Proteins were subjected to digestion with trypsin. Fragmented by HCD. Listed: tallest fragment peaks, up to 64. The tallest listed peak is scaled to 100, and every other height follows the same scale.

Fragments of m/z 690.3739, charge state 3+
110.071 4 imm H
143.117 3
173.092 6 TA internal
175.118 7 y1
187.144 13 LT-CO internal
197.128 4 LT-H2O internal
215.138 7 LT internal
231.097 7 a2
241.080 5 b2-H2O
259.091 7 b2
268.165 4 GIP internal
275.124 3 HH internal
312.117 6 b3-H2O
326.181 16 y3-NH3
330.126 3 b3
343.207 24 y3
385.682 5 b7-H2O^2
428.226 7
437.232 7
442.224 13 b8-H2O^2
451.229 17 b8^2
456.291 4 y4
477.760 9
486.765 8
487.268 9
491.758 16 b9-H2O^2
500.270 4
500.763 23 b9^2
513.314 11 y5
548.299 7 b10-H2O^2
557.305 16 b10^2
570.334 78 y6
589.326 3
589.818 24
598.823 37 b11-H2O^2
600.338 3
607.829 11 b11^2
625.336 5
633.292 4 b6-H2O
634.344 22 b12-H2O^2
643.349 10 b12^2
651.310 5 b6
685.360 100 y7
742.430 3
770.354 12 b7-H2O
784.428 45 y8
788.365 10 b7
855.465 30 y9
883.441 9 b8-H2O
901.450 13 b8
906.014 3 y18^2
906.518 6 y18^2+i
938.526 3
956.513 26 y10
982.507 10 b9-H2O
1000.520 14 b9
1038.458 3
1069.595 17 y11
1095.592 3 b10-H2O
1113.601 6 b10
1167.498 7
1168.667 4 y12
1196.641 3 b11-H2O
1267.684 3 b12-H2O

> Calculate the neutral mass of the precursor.
2068.100 Da, the result of (m/z minus 1.00728) times 3.

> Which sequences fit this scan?
EQ(deam)AALHHLVLTAVDGGIPAR
Match probability: 0.99

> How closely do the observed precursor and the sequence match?
The mass error is -3.2 ppm, as the calculated m/z is 690.3761.

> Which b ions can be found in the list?
b2, b3, b6, b7, b8, b9, b10, b11 and b12.